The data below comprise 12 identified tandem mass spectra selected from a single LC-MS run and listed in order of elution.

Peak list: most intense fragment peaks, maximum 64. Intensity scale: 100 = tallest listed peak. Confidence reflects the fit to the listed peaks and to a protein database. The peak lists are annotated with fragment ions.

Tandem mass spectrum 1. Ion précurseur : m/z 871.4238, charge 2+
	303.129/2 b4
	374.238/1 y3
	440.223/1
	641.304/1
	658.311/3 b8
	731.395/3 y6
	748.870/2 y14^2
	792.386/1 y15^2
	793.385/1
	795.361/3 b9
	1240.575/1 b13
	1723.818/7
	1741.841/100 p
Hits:
* ASSGINGAHTDTQQNLK (0.90)
Formula: C70H116N24O28 | Mass error: -3.5 ppm | Bond coverage: 8 of 16 | Source protein: Fumarate reductase 2 (OSM1, P21375) | Protein positions: 77-93 | Precursor neutral mass: 1740.833 Da

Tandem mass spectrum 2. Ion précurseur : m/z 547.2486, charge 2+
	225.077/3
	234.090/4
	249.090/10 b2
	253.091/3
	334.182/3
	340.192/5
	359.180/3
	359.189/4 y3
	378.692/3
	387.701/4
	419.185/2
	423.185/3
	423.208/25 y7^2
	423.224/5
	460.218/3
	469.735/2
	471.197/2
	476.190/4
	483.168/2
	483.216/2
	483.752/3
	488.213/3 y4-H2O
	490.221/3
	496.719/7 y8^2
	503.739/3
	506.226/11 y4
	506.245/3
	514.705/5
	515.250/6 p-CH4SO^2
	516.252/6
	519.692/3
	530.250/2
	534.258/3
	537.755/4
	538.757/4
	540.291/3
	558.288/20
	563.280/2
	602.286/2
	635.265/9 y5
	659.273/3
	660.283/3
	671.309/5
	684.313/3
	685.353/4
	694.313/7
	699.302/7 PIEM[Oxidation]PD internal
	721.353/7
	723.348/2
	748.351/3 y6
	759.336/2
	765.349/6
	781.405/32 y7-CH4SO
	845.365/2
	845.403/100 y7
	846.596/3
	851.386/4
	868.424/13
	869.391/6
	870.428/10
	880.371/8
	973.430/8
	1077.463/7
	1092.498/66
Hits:
* TM[Oxidation]PIEM[Oxidation]PDK (0.99)
Formula: C45H76N10O17S2 | Mass error: -0.4 ppm | Bond coverage: 6 of 8 | Source protein: Endopolyphosphatase (PPN1, Q04119) | Protein positions: 571-579 | Precursor neutral mass: 1092.483 Da

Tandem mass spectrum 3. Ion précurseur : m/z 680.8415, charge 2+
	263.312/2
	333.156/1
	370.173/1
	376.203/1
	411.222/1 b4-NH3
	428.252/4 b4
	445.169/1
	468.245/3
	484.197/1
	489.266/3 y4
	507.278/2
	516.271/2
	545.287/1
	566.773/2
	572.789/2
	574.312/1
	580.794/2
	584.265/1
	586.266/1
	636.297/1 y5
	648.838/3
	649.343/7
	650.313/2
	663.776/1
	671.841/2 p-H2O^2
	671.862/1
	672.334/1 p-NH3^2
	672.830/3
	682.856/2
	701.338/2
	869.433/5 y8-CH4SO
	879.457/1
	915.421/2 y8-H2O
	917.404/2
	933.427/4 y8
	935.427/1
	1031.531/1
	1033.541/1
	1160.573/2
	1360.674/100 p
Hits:
* KADLPAEM[Oxidation]LNDK (0.90)
Formula: C57H97N15O21S | Mass error: -1.4 ppm | Bond coverage: 3 of 11 | Source protein: Hypoxanthine-guanine phosphoribosyltransferase (HPT1, Q04178) | Protein positions: 164-175 | Precursor neutral mass: 1359.668 Da

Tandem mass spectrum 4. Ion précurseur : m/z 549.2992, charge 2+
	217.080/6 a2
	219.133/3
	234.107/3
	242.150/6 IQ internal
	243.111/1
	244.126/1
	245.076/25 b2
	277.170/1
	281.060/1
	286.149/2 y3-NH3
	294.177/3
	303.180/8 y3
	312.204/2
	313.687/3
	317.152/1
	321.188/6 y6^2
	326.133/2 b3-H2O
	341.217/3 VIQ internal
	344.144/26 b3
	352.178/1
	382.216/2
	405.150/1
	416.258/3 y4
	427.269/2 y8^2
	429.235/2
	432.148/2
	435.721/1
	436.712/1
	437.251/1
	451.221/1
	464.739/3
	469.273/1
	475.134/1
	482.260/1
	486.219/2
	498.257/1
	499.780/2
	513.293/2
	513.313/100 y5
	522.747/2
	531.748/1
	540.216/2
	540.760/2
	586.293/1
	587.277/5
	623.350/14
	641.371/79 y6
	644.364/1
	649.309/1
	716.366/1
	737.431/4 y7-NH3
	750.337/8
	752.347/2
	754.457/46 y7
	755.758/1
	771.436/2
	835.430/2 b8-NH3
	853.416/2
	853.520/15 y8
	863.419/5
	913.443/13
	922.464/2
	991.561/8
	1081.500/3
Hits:
* DEVIQPIGAR (0.99)
Formula: C47H80N14O16 | Mass error: -3.5 ppm | Bond coverage: 6 of 9 | Source protein: Myosin tail region-interacting protein MTI1 (BBC1, P47068) | Protein positions: 1036-1045 | Precursor neutral mass: 1096.584 Da

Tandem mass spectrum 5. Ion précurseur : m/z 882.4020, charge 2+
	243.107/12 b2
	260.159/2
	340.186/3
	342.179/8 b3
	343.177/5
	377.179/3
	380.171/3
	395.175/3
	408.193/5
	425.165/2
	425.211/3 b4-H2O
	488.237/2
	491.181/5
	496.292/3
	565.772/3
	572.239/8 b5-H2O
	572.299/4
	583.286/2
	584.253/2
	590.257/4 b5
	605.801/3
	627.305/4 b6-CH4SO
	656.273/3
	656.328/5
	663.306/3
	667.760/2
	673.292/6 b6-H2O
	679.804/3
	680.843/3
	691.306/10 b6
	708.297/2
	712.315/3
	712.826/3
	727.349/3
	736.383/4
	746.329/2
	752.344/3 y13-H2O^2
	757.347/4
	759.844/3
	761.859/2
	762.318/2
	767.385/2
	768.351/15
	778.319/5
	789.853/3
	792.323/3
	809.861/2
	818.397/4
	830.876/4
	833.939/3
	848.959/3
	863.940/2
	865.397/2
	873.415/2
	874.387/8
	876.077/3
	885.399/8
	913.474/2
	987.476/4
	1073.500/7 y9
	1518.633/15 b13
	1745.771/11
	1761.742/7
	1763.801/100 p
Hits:
* NQVTM[Oxidation]TSPFM[Oxidation]DAYVK (0.90)
Formula: C76H118N18O26S2 | Mass error: -0.7 ppm | Bond coverage: 5 of 14 | Source protein: Malate synthase 1 (MLS1, P30952) | Protein positions: 310-324 | Precursor neutral mass: 1762.789 Da

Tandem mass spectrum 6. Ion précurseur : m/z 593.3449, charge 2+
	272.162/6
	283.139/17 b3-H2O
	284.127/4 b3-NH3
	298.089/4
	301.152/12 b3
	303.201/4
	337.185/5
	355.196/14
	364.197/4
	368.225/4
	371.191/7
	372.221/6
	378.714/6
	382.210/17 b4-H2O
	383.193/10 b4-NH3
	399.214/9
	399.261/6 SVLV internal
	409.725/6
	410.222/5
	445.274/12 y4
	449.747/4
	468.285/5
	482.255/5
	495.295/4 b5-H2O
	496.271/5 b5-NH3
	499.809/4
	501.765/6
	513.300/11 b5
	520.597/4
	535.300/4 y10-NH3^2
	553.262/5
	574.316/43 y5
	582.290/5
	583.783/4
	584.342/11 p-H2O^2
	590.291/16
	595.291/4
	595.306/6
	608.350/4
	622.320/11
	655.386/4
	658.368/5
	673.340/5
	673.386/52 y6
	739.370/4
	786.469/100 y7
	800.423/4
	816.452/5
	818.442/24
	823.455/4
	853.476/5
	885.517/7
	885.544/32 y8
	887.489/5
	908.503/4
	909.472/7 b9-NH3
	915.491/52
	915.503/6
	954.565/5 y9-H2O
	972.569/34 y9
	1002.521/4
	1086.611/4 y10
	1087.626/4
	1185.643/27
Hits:
* VNSVLVENALK (0.99)
Formula: C52H92N14O17 | Mass error: -1.0 ppm | Bond coverage: 7 of 10 | Source protein: Guanosine-diphosphatase (GDA1, P32621) | Protein positions: 300-310 | Precursor neutral mass: 1184.675 Da

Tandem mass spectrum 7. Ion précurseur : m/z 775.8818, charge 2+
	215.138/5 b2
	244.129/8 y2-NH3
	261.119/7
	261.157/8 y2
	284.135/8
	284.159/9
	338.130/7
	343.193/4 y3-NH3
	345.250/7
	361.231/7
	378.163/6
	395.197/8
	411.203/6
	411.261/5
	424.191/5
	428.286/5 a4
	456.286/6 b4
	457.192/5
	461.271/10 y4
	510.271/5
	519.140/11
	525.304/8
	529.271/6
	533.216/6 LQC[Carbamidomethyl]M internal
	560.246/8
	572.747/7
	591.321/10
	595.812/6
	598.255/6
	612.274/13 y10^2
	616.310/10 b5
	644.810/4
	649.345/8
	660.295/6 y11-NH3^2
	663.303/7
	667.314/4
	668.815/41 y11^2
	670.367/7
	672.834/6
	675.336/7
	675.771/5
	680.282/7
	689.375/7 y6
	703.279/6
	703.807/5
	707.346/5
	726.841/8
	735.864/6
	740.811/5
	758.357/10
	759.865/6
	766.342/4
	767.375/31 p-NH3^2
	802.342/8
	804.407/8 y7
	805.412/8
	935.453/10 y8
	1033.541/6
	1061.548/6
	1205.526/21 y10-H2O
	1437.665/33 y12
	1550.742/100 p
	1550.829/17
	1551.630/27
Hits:
* ITLQC[Carbamidomethyl]MDVETVNK (0.99)
Formula: C64H111N17O23S2 | Mass error: +0.7 ppm | Bond coverage: 9 of 12 | Source protein: Tricalbin-1 (TCB1, Q12466) | Protein positions: 721-733 | Precursor neutral mass: 1549.749 Da

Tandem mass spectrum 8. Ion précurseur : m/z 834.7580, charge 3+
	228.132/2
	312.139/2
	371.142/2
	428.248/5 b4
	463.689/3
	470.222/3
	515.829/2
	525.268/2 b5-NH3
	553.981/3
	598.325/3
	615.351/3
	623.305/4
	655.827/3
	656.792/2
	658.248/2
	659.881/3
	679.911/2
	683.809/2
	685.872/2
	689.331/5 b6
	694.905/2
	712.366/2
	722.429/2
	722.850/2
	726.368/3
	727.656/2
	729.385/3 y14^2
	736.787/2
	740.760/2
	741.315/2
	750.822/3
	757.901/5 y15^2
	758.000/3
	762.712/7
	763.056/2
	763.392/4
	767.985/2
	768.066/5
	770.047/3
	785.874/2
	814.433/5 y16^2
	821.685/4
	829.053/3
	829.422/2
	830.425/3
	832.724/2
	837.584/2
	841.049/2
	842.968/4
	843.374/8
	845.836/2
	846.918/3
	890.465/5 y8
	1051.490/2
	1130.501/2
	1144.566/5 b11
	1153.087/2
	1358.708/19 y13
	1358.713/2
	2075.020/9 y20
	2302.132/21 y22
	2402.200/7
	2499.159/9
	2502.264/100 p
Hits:
* TVQVNM[Oxidation]GELGVPNGSLPDHPPTVK (0.90)
Formula: C108H176N30O36S | Mass error: -2.5 ppm | Bond coverage: 8 of 23 | Source protein: Medium-chain fatty acid ethyl ester synthase/esterase 2 (EHT1, P38295) | Protein positions: 306-329 | Precursor neutral mass: 2501.252 Da

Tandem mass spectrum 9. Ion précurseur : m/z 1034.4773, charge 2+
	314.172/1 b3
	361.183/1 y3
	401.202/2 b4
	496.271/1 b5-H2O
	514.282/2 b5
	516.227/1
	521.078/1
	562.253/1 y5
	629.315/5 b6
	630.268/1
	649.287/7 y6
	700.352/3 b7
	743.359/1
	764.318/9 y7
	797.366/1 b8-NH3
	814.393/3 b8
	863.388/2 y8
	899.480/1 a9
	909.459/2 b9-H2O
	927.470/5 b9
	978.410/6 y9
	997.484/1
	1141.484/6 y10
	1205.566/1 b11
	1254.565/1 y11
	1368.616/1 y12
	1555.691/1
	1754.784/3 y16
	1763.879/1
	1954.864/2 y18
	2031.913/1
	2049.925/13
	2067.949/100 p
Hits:
* IAESLDANLYDVDSSNEGR (0.99)
Formula: C85H134N24O36 | Mass error: +0.4 ppm | Bond coverage: 14 of 18 | Source protein: V-type proton ATPase subunit a, vacuolar isoform (VPH1, P32563) | Protein positions: 252-270 | Precursor neutral mass: 2066.940 Da

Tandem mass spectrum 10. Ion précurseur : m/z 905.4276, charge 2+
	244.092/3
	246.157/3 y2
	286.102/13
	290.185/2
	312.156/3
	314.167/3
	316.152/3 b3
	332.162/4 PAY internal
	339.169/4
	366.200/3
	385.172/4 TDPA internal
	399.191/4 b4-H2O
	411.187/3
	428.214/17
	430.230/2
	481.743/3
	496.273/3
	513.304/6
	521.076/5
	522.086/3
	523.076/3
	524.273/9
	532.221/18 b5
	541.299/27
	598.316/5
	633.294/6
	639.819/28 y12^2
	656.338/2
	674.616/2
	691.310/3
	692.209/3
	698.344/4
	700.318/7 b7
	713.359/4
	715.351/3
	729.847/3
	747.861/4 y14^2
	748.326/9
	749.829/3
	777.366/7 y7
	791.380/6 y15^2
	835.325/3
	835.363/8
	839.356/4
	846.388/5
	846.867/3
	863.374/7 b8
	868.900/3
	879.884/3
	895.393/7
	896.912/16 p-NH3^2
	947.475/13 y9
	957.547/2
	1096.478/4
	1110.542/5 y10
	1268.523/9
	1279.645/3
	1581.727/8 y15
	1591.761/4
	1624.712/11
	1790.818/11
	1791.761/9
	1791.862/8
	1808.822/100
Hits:
* DLSTDPAYGLTSDEVAR (0.90)
Formula: C76H120N20O31 | Mass error: -1.2 ppm | Bond coverage: 7 of 16 | Source protein: Plasma membrane ATPase 2 (PMA2, P19657) | Protein positions: 108-124 | Precursor neutral mass: 1808.841 Da

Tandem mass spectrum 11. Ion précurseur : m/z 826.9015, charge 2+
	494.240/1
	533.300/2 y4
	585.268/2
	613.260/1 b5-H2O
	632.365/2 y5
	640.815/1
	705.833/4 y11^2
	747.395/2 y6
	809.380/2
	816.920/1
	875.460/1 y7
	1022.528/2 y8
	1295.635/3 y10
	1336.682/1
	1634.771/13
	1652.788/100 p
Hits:
* ELDSWFQDVTREK (0.90)
Formula: C73H109N19O25 | Mass error: +2.6 ppm | Bond coverage: 7 of 12 | Source protein: V-type proton ATPase subunit a, vacuolar isoform (VPH1, P32563) | Protein positions: 305-317 | Precursor neutral mass: 1651.788 Da

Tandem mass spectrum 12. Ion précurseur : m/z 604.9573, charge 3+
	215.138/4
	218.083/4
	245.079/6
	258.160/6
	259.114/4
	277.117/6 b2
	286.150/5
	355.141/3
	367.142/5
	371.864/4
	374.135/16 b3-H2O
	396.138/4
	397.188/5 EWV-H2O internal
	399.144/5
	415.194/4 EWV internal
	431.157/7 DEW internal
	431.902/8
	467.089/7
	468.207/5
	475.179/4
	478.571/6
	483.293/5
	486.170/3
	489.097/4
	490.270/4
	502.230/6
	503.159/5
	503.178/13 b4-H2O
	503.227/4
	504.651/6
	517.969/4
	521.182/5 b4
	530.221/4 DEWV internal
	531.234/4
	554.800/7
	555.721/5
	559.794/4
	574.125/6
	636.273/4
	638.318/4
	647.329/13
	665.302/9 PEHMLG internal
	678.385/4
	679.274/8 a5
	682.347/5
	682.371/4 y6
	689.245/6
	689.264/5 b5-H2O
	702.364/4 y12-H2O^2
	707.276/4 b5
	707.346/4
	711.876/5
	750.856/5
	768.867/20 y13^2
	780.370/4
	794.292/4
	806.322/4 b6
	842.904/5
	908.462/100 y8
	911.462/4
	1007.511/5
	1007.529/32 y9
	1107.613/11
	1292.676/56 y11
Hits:
* EFDEWVVPEHMLGPK (0.90)
Formula: C84H121N19O24S | Mass error: -2.9 ppm | Bond coverage: 6 of 14 | Source protein: Fumarate hydratase, mitochondrial (FUM1, P08417) | Protein positions: 474-488 | Precursor neutral mass: 1811.850 Da

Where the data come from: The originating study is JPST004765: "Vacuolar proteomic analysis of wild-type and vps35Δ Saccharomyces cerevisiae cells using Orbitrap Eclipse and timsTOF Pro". This sample is of Saccharomyces cerevisiae origin. Label-free proteomics of vacuoles isolated from wild-type and vps35Δ (retromer-deficient) Saccharomyces cerevisiae BY4741 cells harvested at stationary phase. The aim is to identify retromer cargoes that accumulate on vacuoles when retromer fails and that promote vacuolar membrane curvature linked to lipid droplet degradation. Vacuoles isolated from stationary-phase yeast cells; label-free LC-MS/MS acquired on Orbitrap Eclipse and timsTOF Pro for cross-validation. The proteins underwent trypsin digestion.